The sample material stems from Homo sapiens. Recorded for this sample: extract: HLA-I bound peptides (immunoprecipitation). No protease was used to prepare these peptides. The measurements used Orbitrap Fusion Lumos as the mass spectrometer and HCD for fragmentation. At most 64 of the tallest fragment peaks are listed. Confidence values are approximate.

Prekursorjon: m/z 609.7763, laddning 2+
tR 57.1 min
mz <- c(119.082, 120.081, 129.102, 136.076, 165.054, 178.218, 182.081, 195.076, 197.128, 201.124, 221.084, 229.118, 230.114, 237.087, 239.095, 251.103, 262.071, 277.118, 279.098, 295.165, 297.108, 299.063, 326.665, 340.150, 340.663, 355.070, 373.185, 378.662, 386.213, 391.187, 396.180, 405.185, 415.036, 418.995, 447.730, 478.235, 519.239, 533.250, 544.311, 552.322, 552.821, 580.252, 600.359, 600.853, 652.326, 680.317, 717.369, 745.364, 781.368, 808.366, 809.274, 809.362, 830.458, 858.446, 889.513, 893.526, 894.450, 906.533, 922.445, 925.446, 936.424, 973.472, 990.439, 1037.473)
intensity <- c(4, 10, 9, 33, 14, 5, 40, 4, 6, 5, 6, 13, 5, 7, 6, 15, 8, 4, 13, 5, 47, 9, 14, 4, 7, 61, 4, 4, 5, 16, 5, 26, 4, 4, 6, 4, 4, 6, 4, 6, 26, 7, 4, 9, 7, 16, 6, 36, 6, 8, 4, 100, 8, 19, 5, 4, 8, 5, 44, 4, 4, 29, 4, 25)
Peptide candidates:
* TQRM[+15.9949]FEIDY, 0.99
Theoretical neutral mass: 1217.5387 Da | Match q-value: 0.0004 | Neutral mass: 1217.538 Da
Interpreted peaks:
| m/z | ion |
|---|---|
| 809.362 | b6 |
| 297.108 | y2 |
| 922.445 | b7 |
| 182.081 | y1 |
| 745.364 | b6-CH4SO |
| 136.076 | imm Y |
| 973.472 | b8-CH4SO |
| 405.185 | b6++ |
| 1037.473 | b8 |
| 858.446 | b7-CH4SO |
| 680.317 | b5 |
| 229.118 | internal ID |
| 279.098 | y2-H2O |
| 120.081 | imm F |
| 894.450 | a7 |
| 340.663 | b5++ |
| 652.326 | a5 |
| 580.252 | internal RM[+15.9949]FE |
| 533.250 | b4 |
| 781.368 | a6 |
| 201.124 | internal ID-CO |
| 386.213 | b3 |
| 230.114 | b2 |
| 396.180 | b6-H2O++ |
| 925.446 | y7-CH4SO |
| 277.118 | internal FE |
| 519.239 | b8++ |